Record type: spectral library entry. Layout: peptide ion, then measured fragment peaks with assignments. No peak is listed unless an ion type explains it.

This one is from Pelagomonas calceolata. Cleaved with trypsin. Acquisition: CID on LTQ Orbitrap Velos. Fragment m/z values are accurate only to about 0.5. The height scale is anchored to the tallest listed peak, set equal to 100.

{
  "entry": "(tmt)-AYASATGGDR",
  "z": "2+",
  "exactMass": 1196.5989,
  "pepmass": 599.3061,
  "mz": [175.02, 272.10, 273.11, 301.17, 436.26, 464.27, 465.17, 604.41, 622.27, 663.30, 693.43, 734.32, 735.44, 794.43, 795.55, 897.47, 898.44, 1023.49, 1024.53],
  "int": [23, 15, 30, 61, 20, 55, 20, 16, 33, 40, 38, 49, 20, 34, 17, 64, 32, 100, 45],
  "assignment": ["y1", "y2-H2O", "y2-NH3 or a1", "b1", "a2", "b2", "b2 13C", "b4-H2O", "b4", "y7", "b5", "y8", "y8 13C", "b6", "b6 13C", "y9", "y9 13C", "b9", "b9 13C"]
}
Estimated confidence: 0.99

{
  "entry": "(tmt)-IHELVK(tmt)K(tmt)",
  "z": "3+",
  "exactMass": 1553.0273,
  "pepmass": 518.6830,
  "mz": [315.26, 343.30, 376.31, 377.41, 416.98, 452.43, 473.59, 480.33, 538.07, 590.14, 606.52, 609.30, 610.34, 832.71],
  "int": [21, 25, 64, 11, 14, 6, 61, 17, 37, 16, 100, 27, 5, 6],
  "assignment": ["a1", "b1", "y1", "y1 13C", "y3++", "a2", "y4++", "b2", "y5++", "b6++", "y6++", "b3", "b3 13C", "y3"]
}
Estimated confidence: 0.98

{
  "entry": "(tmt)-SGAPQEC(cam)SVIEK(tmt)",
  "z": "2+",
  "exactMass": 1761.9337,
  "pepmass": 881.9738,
  "mz": [289.16, 317.08, 374.16, 375.21, 376.22, 377.20, 417.23, 445.19, 446.18, 505.26, 506.21, 618.39, 619.56, 642.45, 660.00, 670.34, 717.56, 718.53, 799.40, 800.41, 804.58, 805.65, 931.53, 959.46, 960.47, 964.58, 965.52, 1018.53, 1028.54, 1046.48, 1047.54, 1075.59, 1093.61, 1094.74, 1127.57, 1128.67, 1145.57, 1146.52, 1258.67, 1259.63, 1301.70, 1318.70, 1319.72, 1387.68, 1388.69, 1446.76, 1447.79],
  "int": [4, 18, 38, 9, 36, 7, 39, 73, 12, 36, 7, 50, 10, 10, 17, 13, 13, 4, 31, 10, 30, 11, 5, 12, 3, 37, 14, 4, 4, 18, 4, 4, 20, 10, 9, 4, 29, 10, 22, 12, 5, 100, 58, 27, 18, 12, 9],
  "assignment": ["a1", "b1", "b2", "b2 13C", "y1", "y1 13C", "a3", "b3", "b3 13C", "y2", "y2 13C", "y3", "y3 13C", "a5", "y9++", "b5", "y4", "y4 13C", "b6", "b6 13C", "y5", "y5 13C", "a7", "b7", "b7 13C", "y6", "y6 13C", "a8", "b8-H2O", "b8", "b8 13C", "y7-H2O", "y7", "y7 13C", "b9-H2O", "b9-H2O 13C", "b9", "b9 13C", "b10", "b10 13C", "y9-NH3", "y9", "y9 13C", "b11", "b11 13C", "y11", "y11 13C"]
}
Estimated confidence: 0.99